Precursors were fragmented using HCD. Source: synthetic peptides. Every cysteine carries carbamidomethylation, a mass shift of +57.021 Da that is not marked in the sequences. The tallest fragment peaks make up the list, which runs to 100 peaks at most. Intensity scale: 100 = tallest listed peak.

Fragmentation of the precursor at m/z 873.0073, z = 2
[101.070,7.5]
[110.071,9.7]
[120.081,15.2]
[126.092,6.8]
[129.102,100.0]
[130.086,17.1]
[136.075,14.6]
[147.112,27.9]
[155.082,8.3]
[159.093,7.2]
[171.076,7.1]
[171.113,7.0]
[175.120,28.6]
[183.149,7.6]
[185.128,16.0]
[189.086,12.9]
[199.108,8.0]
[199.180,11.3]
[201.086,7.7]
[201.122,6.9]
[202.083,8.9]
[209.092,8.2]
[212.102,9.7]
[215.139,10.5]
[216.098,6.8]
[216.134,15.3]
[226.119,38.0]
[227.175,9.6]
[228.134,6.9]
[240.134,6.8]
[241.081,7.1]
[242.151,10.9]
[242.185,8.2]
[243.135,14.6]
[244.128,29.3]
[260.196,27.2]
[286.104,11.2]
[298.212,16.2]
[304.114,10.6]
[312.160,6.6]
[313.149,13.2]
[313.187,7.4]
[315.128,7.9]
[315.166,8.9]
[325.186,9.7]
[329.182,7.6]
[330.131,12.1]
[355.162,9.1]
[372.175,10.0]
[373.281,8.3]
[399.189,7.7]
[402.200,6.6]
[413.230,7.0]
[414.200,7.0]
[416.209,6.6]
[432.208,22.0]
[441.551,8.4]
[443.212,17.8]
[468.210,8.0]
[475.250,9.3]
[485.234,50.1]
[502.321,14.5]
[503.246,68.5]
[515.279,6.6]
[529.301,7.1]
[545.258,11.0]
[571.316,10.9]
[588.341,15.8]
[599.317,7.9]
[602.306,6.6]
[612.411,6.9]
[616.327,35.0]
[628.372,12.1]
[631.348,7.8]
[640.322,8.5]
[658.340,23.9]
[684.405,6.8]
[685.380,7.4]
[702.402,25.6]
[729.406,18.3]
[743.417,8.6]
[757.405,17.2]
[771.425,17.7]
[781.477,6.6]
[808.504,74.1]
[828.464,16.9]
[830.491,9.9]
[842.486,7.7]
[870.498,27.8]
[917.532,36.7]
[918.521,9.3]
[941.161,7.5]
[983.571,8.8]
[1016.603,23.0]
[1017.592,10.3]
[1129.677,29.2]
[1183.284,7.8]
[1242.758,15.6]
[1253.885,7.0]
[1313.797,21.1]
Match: TSDKAILVSKAEELLK
Posterior probability: 99%
Modified residues: none
Calculated mass: 1743.9982 Da
Mass error: +1.0 ppm
Share of listed intensity explained: 47%
Bond coverage: 13 of 15
Neutral mass: 1744.000 Da
Stretches of unproven order: T1-S2, A11-E12
Fragment matches: 129.102 (y1-H2O), 503.246 (b5), 485.234 (b5-H2O), 917.532 (y8), 616.327 (b6), 1129.677 (y10), 147.112 (y1), 260.196 (y2), 702.402 (y6), 1016.603 (y9), 432.208 (b4), 1313.797 (y12), 729.406 (b7), 443.212 (int AEEL), 130.086 (y1-NH3), 298.212 (int AIL), 1242.758 (y11), 502.321 (y4), 189.086 (b2), 330.131 (int AEE), 286.104 (b3-H2O), 304.114 (b3), 372.175 (int EEL), 830.491 (y7), 475.250 (a5), 315.166 (int DKA), 743.417 (b14++), 373.281 (y3), 242.185 (y2-H2O), 329.182 (int KAE), 685.380 (y6-NH3), 171.076 (b2-H2O), 414.200 (b4-H2O), 402.200 (int SDKA)